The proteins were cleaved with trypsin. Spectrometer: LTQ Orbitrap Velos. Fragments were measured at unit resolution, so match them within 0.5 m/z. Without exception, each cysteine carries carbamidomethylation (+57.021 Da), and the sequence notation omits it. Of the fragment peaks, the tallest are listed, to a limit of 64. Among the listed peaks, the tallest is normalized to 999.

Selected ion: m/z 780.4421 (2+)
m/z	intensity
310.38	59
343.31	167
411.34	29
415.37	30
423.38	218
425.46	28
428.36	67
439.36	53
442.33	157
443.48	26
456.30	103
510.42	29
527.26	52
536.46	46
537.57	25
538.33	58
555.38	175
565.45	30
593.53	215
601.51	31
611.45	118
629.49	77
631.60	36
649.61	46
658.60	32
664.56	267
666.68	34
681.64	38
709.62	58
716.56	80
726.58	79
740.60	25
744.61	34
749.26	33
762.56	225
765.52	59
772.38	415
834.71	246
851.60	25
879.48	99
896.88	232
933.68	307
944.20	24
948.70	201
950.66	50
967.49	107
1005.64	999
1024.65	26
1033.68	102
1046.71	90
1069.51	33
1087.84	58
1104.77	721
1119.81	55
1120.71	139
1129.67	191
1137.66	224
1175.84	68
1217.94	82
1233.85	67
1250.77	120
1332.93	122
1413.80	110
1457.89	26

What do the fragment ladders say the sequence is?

For the precursor at m/z 780.4421 in charge state 2+, the neutral mass is 1558.870 Da.

y series, C-terminal end first, starting from the mass of water plus a proton (19.018):
y2 310.38: +291.36 = a mass that would fit C(+57.02) + M, or K/Q + Y
y3 423.38: +113.00 = L/I
y4 536.46: +113.08 = L/I
y5 593.53: +57.07 = G
y6 664.56: +71.03 = A
y8 834.71: +170.15 = a mass that would fit A + V, or G + L/I
y9 948.70: +113.99 = N
y10 1005.64: +56.94 = G
y11 1104.77: +99.13 = V
y12 1217.94: +113.17 = L/I
y13 1332.93: +114.99 = D
Taking the last y ion from MH+ leaves 226.95 = a mass that would fit A + R, or K/Q + V, or L/I + N

b series (read from the N-terminus; start 1.007, a proton):
b ion 343.31: +342.30 = a mass that would fit R + W
b ion 456.30: +112.99 = L/I
b ion 555.38: +99.08 = V
b ion 726.58: +171.20 = a mass that would fit G + N
b ion 967.49: +240.91 = a mass that would fit K/Q + L/I
b ion 1024.65: +57.16 = G
b ion 1137.66: +113.01 = L/I
b ion 1250.77: +113.11 = L/I
b ion 1413.80: +163.03 = Y
Difference between MH+ less water and the last b ion: 128.07 = K/Q

Sequence with mass gaps: (226.95 Da)DLVGN(170.15 Da)AGLLY(K/Q). L stands for leucine or isoleucine, which have the same mass.

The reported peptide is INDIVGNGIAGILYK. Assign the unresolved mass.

226.95 = IN (calculated 227.127)
170.15 = GI (calculated 170.106)
Peptide mass: 1558.872 Da (calculated).

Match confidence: 99%
Labelled peaks:
y2 310.38
b3 343.31
y3 423.38
a4 428.36
b4-NH3 439.36
b4 456.30
y4 536.46
b5-NH3 538.33
b5 555.38
y5 593.53
y6 664.56
b7-NH3 709.62
b7 726.58
b8-H2O 765.52
precursor-NH3++ 772.38
y8 834.71
b9-NH3 879.48
y9 948.70
b10-NH3 950.66
b10 967.49
y10 1005.64
b11 1024.65
y11-NH3 1087.84
y11 1104.77
b12-H2O 1119.81
b12-NH3 1120.71
b12 1137.66
y12 1217.94
b13-NH3 1233.85
b13 1250.77
y13 1332.93
b14 1413.80